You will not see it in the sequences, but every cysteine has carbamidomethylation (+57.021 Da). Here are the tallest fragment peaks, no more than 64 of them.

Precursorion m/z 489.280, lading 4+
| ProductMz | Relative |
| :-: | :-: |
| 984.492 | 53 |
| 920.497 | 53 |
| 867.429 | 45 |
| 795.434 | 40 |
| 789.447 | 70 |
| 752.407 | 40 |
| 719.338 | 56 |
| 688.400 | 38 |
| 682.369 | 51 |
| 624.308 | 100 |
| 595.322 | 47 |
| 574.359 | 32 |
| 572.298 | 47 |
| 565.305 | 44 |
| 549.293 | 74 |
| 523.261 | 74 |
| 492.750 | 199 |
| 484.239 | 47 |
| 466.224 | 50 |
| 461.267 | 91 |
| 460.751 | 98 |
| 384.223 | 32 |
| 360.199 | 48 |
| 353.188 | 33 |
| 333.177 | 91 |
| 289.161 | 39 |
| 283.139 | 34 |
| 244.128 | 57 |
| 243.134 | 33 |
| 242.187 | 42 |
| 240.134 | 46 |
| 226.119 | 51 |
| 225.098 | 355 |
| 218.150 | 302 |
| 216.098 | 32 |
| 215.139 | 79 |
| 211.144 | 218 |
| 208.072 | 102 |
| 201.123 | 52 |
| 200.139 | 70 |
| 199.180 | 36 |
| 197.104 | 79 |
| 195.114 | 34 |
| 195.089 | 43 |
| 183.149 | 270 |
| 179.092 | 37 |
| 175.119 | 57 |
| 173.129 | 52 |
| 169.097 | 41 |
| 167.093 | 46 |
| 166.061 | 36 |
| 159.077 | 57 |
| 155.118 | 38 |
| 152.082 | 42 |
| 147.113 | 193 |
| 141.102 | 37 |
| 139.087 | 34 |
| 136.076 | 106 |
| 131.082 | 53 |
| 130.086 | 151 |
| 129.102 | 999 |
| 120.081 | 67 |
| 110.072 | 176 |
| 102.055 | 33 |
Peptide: SHKLESIKEITNLKDAK (prob. 0.99)
PTMs: none | Molecular formula: C85H148N24O28 | Monoisotopic mass: 1953.0895 Da | Matched intensity: 52% | Taxon: Homo sapiens | Measured neutral mass: 1953.091 Da | Order not shown by the fragments: S1-H2, L4-E5, S6-I7, K8-I10
Peaks accounted for:
* 129.10 = y1-H2O+
* 225.10 = b2+
* 218.15 = y2+
* 147.11 = y1+
* 110.07 = immonium H
* 130.09 = y1-NH3+
* 461.27 = y4+
* 333.18 = y3+
* 197.10 = a2+
* 200.14 = y2-H2O+
* 789.45 = y7+
* 201.12 = y2-NH3+
* 682.37 = b12-NH3++
* 595.32 = b5+
* 167.09 = y3++
* 795.43 = b7+
* 289.16 = b5-H2O++
* 688.40 = y6+
* 102.06 = immonium E
* 353.19 = b3+
* 574.36 = y5+

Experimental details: Material from Homo sapiens was analysed. Experimental condition: material: primary fibroblasts; treatment: untreated control; extract: cytoplasmic fraction; method: LC-MS/MS data-dependent, Q Exactive, label-free. The digesting enzyme was trypsin. Fragmented using HCD.